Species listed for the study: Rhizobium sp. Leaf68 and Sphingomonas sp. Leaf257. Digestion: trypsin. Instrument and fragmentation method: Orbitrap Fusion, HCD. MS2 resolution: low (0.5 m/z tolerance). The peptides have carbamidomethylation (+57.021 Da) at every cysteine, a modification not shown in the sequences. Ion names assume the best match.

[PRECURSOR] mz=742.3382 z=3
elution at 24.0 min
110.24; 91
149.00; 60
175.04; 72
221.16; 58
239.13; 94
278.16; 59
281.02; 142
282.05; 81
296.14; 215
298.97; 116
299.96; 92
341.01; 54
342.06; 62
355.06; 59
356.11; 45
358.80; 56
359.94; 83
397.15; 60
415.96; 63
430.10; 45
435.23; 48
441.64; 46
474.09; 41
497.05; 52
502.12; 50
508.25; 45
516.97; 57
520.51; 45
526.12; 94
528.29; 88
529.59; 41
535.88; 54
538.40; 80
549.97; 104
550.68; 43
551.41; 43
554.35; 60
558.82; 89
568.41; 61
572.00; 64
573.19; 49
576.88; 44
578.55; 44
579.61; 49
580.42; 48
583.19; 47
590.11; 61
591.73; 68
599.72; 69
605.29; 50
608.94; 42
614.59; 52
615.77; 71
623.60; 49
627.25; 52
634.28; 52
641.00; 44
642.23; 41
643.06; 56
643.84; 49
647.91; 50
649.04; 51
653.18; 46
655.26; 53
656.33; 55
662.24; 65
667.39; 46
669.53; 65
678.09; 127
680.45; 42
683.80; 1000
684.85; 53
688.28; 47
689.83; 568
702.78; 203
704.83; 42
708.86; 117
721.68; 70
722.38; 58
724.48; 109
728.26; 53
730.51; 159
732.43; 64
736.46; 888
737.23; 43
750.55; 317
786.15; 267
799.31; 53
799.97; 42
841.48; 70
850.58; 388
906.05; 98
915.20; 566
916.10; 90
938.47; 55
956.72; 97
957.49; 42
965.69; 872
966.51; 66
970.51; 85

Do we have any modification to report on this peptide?
No, none to report.

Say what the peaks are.
175.04 (y1), 750.55 (y14^2+), 786.15 (y15^2+), 850.58 (y16^2+), 915.20 (y17^2+), 965.69 (y18^2+), 689.83 (y19^3+), 708.86 (y20^3+), 296.14 (b3), 397.15 (b4), 526.12 (b5), 655.26 (b6), 906.05 (y17-H2O^2+), 736.46 (precursor-H2O^3+), 110.24 (imm(H))

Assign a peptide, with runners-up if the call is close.
  TGHTEEAGYGFTGSAEQNGRR (prob. 0.99)

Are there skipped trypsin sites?
1 found, after R20.

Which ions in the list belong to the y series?
y1, y14, y15, y16, y17, y18, y19 and y20.